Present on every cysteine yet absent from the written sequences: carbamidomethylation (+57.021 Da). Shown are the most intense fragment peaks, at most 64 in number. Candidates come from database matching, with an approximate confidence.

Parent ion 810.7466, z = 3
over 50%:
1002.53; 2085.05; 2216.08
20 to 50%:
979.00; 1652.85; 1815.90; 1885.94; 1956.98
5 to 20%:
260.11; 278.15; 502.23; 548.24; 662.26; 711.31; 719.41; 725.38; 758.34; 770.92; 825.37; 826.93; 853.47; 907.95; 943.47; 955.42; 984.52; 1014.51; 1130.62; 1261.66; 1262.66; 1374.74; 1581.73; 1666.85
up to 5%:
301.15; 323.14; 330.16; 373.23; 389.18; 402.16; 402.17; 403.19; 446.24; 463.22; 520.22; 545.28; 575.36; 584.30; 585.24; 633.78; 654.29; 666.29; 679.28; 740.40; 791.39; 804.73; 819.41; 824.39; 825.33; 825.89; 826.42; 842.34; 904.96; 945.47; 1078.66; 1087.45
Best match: TLMGAAAYNYIMKPADSGALIMK
Confidence: high
Elemental formula: C108H176N26O31S3; Precursor error: +0.9 ppm; Bonds covered: 14 of 22; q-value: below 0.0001; Order not fixed by the main ion series: T1-L2, N9-Y10, P14-D16, S17-G18, A19-I21, M22-K23
Peaks accounted for: 278.15 -> y2 | 575.36 -> y5 | 719.41 -> y7 | 1002.53 -> y10 | 1130.62 -> y11 | 1261.66 -> y12 | 1374.74 -> y13 | 826.42 -> y15^2+ | 907.95 -> y16^2+ | 1885.94 -> y17 | 943.47 -> y17^2+ | 1956.98 -> y18 | 979.00 -> y18^2+ | 1014.51 -> y19^2+ | 2085.05 -> y20 | 2216.08 -> y21 | 545.28 -> b6 | 373.23 -> y3-H2O | 984.52 -> y10-H2O | 260.11 -> internal MGA

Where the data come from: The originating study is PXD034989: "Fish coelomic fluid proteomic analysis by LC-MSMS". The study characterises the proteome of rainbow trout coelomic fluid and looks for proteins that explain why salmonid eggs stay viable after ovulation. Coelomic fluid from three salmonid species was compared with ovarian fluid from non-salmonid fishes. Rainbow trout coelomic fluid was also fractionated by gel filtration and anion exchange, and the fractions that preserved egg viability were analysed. Protease: trypsin. Data were collected on timsTOF Pro.